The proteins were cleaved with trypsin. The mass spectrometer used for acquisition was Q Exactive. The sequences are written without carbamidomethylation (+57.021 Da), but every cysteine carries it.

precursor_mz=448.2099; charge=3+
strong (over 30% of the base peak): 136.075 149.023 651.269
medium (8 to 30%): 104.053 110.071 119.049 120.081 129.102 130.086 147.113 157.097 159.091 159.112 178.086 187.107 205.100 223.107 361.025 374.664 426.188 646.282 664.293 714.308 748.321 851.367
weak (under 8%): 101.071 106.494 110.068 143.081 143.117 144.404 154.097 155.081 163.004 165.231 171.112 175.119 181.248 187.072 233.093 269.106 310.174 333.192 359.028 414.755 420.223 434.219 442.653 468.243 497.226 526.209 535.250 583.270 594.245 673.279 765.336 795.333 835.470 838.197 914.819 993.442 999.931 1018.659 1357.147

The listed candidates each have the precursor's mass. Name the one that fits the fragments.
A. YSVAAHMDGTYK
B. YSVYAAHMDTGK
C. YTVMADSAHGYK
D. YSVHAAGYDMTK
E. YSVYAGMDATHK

A = YSVAAHMDGTYK. Matching b and y ions: 9 for A, 3 for B, 2 for C, 4 for D and 3 for E.

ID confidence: confident, 99%
Labelled peaks:
104.053	imm. M
110.071	imm. H
129.102	y(1)-H2O
130.086	y(1)-NH3
136.075	imm. Y
147.113	y(1)
223.107	a(2)
233.093	b(2)-H2O
310.174	y(2)
426.188	y(7)++
468.243	y(4)
497.226	y(9)++
583.270	y(5)
714.308	y(6)
851.367	y(7)
993.442	y(9)